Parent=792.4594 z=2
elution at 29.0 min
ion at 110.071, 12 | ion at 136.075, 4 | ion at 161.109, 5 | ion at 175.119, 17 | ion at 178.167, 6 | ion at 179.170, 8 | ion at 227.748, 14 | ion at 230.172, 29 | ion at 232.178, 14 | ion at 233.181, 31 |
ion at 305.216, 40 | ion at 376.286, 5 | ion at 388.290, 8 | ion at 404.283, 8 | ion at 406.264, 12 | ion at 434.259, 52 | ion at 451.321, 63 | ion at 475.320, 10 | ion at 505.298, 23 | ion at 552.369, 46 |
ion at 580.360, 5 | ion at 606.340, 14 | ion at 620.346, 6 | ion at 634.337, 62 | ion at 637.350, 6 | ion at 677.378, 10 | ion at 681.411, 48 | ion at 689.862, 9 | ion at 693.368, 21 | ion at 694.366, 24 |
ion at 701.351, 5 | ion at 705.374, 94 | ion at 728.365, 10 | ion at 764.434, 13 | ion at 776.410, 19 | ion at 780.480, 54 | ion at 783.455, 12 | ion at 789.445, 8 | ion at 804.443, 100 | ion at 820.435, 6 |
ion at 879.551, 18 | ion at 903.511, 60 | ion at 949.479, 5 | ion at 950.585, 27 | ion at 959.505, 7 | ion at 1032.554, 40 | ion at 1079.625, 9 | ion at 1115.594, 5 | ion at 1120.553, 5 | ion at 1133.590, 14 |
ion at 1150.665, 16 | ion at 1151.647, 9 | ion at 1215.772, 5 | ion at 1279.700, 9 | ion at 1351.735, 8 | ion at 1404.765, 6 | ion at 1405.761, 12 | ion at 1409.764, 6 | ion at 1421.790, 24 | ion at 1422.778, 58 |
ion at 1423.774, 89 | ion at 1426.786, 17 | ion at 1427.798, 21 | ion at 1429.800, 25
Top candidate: (+304.21)-EAEAVVETK(+304.21) (secure, 99%)
Elemental formula: C57[13C]14H120N12[15N]4O23; Calculated mass: 1582.9063 Da; Mass error: -1.3 ppm; Matched intensity: 56%; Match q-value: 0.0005; Precursor neutral mass: 1582.904 Da
Identified fragments:
ion at 110.071, 12 (none) | ion at 136.075, 4 (none) | ion at 161.109, 5 (none) | ion at 175.119, 17 (none) | ion at 178.167, 6 (none) | ion at 179.170, 8 (none) | ion at 227.748, 14 (none) | ion at 230.172, 29 (none) | ion at 232.178, 14 (none) | ion at 233.181, 31 (none) |
ion at 305.216, 40 (whole tag) | ion at 376.286, 5 (none) | ion at 388.290, 8 (none) | ion at 404.283, 8 (none) | ion at 406.264, 12 (a1) | ion at 434.259, 52 (b1) | ion at 451.321, 63 (y1) | ion at 475.320, 10 (none) | ion at 505.298, 23 (b2) | ion at 552.369, 46 (y2) |
ion at 580.360, 5 (none) | ion at 606.340, 14 (a3) | ion at 620.346, 6 (none) | ion at 634.337, 62 (b3) | ion at 637.350, 6 (none) | ion at 677.378, 10 (a4) | ion at 681.411, 48 (y3) | ion at 689.862, 9 (none) | ion at 693.368, 21 (none) | ion at 694.366, 24 (none) |
ion at 701.351, 5 (none) | ion at 705.374, 94 (b4) | ion at 728.365, 10 (none) | ion at 764.434, 13 (none) | ion at 776.410, 19 (none) | ion at 780.480, 54 (y4) | ion at 783.455, 12 (precursor-18^2) | ion at 789.445, 8 (none) | ion at 804.443, 100 (b5) | ion at 820.435, 6 (none) |
ion at 879.551, 18 (y5) | ion at 903.511, 60 (b6) | ion at 949.479, 5 (none) | ion at 950.585, 27 (y6) | ion at 959.505, 7 (none) | ion at 1032.554, 40 (b7) | ion at 1079.625, 9 (y7) | ion at 1115.594, 5 (b8-18) | ion at 1120.553, 5 (none) | ion at 1133.590, 14 (none) |
ion at 1150.665, 16 (y8) | ion at 1151.647, 9 (none) | ion at 1215.772, 5 (none) | ion at 1279.700, 9 (none) | ion at 1351.735, 8 (none) | ion at 1404.765, 6 (none) | ion at 1405.761, 12 (none) | ion at 1409.764, 6 (none) | ion at 1421.790, 24 (none) | ion at 1422.778, 58 (none) |
ion at 1423.774, 89 (none) | ion at 1426.786, 17 (none) | ion at 1427.798, 21 (none) | ion at 1429.800, 25 (none)

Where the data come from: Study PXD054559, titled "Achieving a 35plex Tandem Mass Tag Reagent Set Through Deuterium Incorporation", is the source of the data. The sample is from Homo sapiens. The study extends TMTpro isobaric tagging to a 35-plex set by adding deuterium-containing reporter variants, normalising non-deuterated and deuterated channels as separate sub-plexes joined by a bridge channel. The approach was applied to compare protein expression between human cell lines and to a cysteine chemoproteomics experiment for compounds binding Pin1 cysteine-113. Experimental condition: material: cells. Digestion of the proteins employed trypsin. Fragmentation = HCD.